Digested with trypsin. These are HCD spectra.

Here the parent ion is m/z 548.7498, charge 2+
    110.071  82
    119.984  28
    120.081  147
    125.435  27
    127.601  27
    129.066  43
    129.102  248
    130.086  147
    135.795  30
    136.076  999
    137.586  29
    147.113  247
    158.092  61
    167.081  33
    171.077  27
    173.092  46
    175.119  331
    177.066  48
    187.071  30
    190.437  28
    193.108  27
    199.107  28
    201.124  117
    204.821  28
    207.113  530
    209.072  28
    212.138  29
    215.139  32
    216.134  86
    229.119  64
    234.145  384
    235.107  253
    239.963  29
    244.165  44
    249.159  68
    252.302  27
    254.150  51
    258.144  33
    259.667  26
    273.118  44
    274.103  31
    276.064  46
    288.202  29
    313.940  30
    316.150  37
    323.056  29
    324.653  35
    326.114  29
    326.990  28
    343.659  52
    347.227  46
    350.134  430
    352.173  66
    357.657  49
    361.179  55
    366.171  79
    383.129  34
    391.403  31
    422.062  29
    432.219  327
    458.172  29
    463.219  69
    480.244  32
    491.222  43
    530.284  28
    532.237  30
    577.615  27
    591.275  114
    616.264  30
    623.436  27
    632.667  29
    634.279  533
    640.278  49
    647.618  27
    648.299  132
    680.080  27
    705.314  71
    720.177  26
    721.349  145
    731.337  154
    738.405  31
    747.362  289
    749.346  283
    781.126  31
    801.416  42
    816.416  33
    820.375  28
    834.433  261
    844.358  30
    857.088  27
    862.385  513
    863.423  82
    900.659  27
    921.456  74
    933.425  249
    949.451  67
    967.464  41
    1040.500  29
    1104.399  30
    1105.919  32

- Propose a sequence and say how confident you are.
  YADLSDAAN(+0.98)R - 99%

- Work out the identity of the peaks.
  136.076 = immonium Y | 634.279 = y6 | 207.113 = a2 | 862.385 = y8 | 350.134 = b3 | 175.119 = y1 | 432.219 = y4 | 747.362 = y7 | 235.107 = b2 | 933.425 = y9 | 201.124 = internal-LS | 463.219 = b4 | 229.119 = internal-DL | 158.092 = y1-NH3 | 361.179 = y3 | 273.118 = y2-NH3 | 316.150 = internal-DLS | 274.103 = internal-SDA | 187.071 = internal-AD | 616.264 = y6-H2O | 532.237 = b5-H2O

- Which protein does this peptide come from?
  Peripherin (PRPH, P41219), residues 291 to 300.

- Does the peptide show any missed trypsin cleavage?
  No.

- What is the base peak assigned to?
  Assignment for m/z 136.076: immonium Y, i.e. the immonium ion of tyrosine.